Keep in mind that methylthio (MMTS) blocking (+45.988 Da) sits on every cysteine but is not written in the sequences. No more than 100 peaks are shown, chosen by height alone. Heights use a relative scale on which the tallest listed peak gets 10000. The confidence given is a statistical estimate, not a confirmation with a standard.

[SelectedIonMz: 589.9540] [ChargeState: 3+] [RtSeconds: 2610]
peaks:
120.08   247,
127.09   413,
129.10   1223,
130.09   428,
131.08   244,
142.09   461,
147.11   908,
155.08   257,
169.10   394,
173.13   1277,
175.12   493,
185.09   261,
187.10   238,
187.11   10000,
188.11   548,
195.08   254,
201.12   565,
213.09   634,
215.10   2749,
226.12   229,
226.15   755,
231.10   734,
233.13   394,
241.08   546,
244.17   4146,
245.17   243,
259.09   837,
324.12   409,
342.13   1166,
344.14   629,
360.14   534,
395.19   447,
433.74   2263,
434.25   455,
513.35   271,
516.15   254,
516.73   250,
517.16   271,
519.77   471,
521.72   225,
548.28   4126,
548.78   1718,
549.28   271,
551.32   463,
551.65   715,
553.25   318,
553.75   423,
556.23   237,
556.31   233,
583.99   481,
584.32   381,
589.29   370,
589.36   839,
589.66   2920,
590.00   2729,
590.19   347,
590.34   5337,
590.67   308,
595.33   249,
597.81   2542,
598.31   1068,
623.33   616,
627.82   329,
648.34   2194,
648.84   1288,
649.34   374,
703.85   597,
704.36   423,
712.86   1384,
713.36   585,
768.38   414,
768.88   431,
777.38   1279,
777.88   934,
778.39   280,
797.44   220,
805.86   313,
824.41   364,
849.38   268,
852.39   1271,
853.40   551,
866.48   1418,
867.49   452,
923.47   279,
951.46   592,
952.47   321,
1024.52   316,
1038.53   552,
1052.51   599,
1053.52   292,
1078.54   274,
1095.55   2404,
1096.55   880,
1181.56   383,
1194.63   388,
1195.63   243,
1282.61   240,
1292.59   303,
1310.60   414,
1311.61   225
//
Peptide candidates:
1. DVEETVGGN(+0.98)GPRPSGAPK (prob. 98%)
Mods: deamidation on N9
Error: -1.9 ppm
Source protein: Myb-like domain-containing protein (AXG93_3102s1010, A0A176WA73)
Neutral mass: 1766.840 Da
Stretches of unproven order: D1-V2, G8-N9, G10-R12, P13-A16
Fragment annotation: a2 187.11; y2 244.17; y12++ 548.28; b2 215.10; y13++ 597.81; y12 1095.55; y9++ 433.74; y14++ 648.34; y12++ isotope 548.78; y9 866.48; y15++ 712.86; y14++ isotope 648.84; y16++ 777.38; int TV-CO 173.13; y1-H2O 129.10; int EET-H2O 342.13; y13++ isotope 598.31; y16++ isotope 777.88; y1 147.11; y12 isotope 1096.55; int EE 259.09; y2-H2O 226.15; int ET 231.10; int ET-H2O 213.09; b3 344.14; y15-H2O++ 703.85; y15++ isotope 713.36; int TV 201.12; y11 1038.53; a2 isotope 188.11; int EE-H2O 241.08; int EET 360.14; y11++ 519.77; y9++ isotope 434.25; y9 isotope 867.49; y16-H2O++ isotope 768.88; y1-NH3 130.09; y15-H2O++ isotope 704.36; y16-H2O++ 768.38; int GP-CO 127.09; int AP 169.10; y13 1194.63; y14++ 2nd isotope 649.34; y16++ 2nd isotope 778.39; y12-NH3 1078.54; y12++ 2nd isotope 549.28; int PS 185.09; int GP 155.08; y2 isotope 245.17; y13 isotope 1195.63; b5-H2O 556.23; y6 556.31; int GAP 226.12

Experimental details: This one is from Marchantia polymorpha. Proteolysis: trypsin. Fragmentation: HCD; instrument: Orbitrap Exploris 480.